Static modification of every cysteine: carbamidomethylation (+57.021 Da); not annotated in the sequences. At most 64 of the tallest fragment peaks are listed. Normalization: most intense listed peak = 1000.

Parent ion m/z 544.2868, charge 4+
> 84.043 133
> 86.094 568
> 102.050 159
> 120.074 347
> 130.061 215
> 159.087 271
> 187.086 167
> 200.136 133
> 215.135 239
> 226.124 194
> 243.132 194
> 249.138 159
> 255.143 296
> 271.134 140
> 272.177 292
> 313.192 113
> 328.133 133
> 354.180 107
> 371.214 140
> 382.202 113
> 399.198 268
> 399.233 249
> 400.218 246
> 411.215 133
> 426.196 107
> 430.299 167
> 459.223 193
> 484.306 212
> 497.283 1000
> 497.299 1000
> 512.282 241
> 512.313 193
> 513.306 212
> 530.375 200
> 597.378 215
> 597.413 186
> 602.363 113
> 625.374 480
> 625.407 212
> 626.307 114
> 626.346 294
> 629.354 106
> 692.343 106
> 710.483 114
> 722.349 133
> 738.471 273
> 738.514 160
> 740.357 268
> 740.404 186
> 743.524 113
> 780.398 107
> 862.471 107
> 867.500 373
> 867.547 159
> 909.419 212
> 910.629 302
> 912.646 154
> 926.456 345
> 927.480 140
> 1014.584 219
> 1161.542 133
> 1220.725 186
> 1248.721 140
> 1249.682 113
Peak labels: 272.177 is y2 +PR | 497.283 is y4 +PQ | 740.357 is y6 +NE | 926.456 is y7 +W | 625.374 is b5 | 313.192 is b5^2 | 738.471 is b6 +L | 867.500 is b7 +E | 1014.584 is b8 +F | 255.143 is y2-NH3 | 722.349 is y6-H2O | 909.419 is y7-NH3 | 371.214 is a3 | 597.378 is a5 | 84.043 is immonium E-H2O | 86.094 is immonium L/I
Candidates:
1. RNQLLLEFSFWNEPQPR - 99%
Modifications: none; Calculated mass: 2173.1069 Da; Mass error: +5.2 ppm; Intensity explained: 35%; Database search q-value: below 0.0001; Taxon: Homo sapiens; Order not fixed by the main ion series: R1-L5, S9-F10, N12-E13, P14-Q15, P16-R17

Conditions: The material is from Homo sapiens. Proteolysis: trypsin. What were the spectra measured on? TripleTOF 5600.